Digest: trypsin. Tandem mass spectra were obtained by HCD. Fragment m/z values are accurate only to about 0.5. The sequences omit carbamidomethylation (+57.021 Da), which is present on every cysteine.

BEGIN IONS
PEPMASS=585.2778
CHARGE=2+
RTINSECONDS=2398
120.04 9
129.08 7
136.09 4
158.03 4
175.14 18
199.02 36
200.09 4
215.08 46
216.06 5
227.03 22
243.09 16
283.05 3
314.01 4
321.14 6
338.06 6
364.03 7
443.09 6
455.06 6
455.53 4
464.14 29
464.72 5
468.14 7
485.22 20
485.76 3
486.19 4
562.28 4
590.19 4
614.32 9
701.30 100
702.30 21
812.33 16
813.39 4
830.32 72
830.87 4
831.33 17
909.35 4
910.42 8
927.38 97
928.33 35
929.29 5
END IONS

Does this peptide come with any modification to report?
None.

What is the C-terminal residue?
R, that is, arginine.

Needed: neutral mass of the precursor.
1168.541 Da, i.e. (m/z − 1.00728) × 2.

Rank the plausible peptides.
LEPESEFYR [0.99]

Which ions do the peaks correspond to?
y1 175.14, y2 338.06, y3 485.22, y4 614.32, y5 701.30, y6 830.32, y7 927.38, y7^2+ 464.14, b2 243.09, y1-NH3 158.03, y2-NH3 321.14, y3-NH3 468.14, y6-H2O 812.33, y7-H2O 909.35, y7-NH3 910.42, a2 215.08, imm. F 120.04, imm. Y 136.09, y5 isotope 702.30, y7 isotope 928.33

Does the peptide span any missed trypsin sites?
None.